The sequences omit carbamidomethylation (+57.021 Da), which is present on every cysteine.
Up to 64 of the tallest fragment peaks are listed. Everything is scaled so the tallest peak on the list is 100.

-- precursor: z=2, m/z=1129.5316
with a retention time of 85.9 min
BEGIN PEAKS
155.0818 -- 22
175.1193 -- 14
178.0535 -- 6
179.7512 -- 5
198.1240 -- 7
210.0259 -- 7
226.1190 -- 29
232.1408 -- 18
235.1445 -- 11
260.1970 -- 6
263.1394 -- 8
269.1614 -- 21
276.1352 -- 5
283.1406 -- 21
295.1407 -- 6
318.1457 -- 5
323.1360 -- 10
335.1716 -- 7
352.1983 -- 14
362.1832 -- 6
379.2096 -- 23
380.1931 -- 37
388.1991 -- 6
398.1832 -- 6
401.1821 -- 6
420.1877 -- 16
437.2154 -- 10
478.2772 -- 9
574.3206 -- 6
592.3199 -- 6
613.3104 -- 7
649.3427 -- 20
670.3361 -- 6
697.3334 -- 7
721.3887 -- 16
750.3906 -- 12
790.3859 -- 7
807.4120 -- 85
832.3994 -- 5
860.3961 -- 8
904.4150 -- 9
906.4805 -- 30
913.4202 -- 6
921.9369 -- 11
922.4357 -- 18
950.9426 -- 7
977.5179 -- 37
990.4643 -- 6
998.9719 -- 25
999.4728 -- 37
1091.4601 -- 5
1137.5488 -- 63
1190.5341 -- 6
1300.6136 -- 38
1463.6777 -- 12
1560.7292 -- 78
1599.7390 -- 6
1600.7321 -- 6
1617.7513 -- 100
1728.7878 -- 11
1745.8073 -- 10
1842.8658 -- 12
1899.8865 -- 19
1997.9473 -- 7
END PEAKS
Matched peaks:
  175.1193 y1
  232.1408 y2
  379.2096 y3
  478.2772 y4
  592.3199 y5
  649.3427 y6
  750.3906 y7
  807.4120 y8
  906.4805 y9
  977.5179 y10
  1137.5488 y11
  1300.6136 y12
  1463.6777 y13
  1560.7292 y14
  1617.7513 y15
  1745.8073 y16
  1842.8658 y17
  921.9369 y17^2
  1899.8865 y18
  998.9719 y19^2
  362.1832 y3-17
  790.3859 y8-17
  1599.7390 y15-18
  1600.7321 y15-17
  1728.7878 y16-17
  913.4202 y17-17^2
  990.4643 y19-17^2
  398.1832 b5-18
  155.0818 internal PG
  198.1240 internal PQ-28
  226.1190 internal PQ
  283.1406 internal GPQ
  318.1457 internal GPY
  380.1931 internal PGPQ
  437.2154 internal PGPQG
  922.4357 y17^2 iso1
  999.4728 y19^2 iso1
Suggested sequence: GGFPGPQGPYYCAVGTGNVFGR, probability 99%
Modified residues: only the fixed ones | Chemical formula: C102H144N28O29S | Theoretical neutral mass: 2257.0375 Da | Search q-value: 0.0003 | Measured neutral mass: 2257.049 Da

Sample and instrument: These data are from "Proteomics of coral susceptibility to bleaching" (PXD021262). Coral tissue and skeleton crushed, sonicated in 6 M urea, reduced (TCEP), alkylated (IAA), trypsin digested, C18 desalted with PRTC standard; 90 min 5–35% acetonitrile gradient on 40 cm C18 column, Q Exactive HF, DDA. Digestion was done with trypsin. The technique used to fragment the peptides was HCD.